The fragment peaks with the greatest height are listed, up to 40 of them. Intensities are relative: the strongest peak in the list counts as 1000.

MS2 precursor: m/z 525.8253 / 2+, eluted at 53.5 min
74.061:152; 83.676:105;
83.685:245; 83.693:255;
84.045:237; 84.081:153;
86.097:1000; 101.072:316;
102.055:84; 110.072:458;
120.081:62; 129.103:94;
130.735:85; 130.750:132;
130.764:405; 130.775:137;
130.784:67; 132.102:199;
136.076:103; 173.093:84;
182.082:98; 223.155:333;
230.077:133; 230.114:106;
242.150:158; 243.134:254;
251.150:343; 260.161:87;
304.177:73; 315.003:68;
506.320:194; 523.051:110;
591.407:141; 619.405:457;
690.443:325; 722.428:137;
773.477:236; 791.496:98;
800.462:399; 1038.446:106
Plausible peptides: {"VRHLIATQL": "very high, 99%"}
Modifications: none | Calculated mass: 1049.6346 Da | Precursor error: +1.4 ppm | Matched intensity: 63% | Bonds covered: 5 of 8 | Organism: Homo sapiens | Measured neutral mass: 1049.636 Da | Residues the ladder does not order: V1-L4
Matched peaks:
immonium T 74.06
immonium Q-NH3 84.05
immonium L/I 86.10
immonium Q 101.07
immonium H 110.07
y1 132.10
AT internal 173.09
HL-CO internal 223.16
TQ internal 230.11
y2-H2O 242.15
y2-NH3 243.13
HL internal 251.15
y2 260.16
b4 506.32
a5 591.41
b5 619.41
b6 690.44
b7-H2O 773.48
b7 791.50

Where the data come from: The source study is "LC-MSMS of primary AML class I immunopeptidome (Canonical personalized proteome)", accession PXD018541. The sample derives from Homo sapiens. Conditions of this sample: material: leukemic blasts; clinical group: acute myeloid leukemia; extract: MHC class I peptides. The peptides were not produced by a protease digestion step. Acquisition was done on Q Exactive HF.